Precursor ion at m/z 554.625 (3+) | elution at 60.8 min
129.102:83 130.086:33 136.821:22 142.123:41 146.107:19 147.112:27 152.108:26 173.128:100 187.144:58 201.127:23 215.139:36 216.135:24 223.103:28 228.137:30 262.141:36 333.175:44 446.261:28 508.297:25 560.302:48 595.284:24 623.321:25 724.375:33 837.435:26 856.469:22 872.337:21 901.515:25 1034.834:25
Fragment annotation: 147.112 y1, 262.141 y2, 333.175 y3, 446.261 y4, 560.302 y5, 901.515 y8, 724.375 y13²⁺, 215.139 b2, 129.102 y1-H2O, 130.086 y1-NH3, 187.144 a2
Call: LTSDSKEDLINLADK
Match probability: 0.99
Modifications: none
Theoretical neutral mass: 1660.8519 Da
Explained intensity: 48%
Bonds covered: 7 of 14
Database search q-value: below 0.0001
Protein's organism: Streptococcus pneumoniae
Precursor neutral mass: 1660.853 Da
Order taken from the database: L1-T2, S3-E7, D8-I10

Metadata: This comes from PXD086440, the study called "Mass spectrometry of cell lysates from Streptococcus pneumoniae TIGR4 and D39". Species in the dataset: Streptococcus pneumoniae TIGR4 and Streptococcus pneumoniae D39. Sample conditions: strain: TIGR4; genotype: wild type; material: cell lysate; extract: size-exclusion fractions 4-5, >10 kDa, SDS-PAGE band. Digested with trypsin. MS/MS acquired on Q Exactive HF.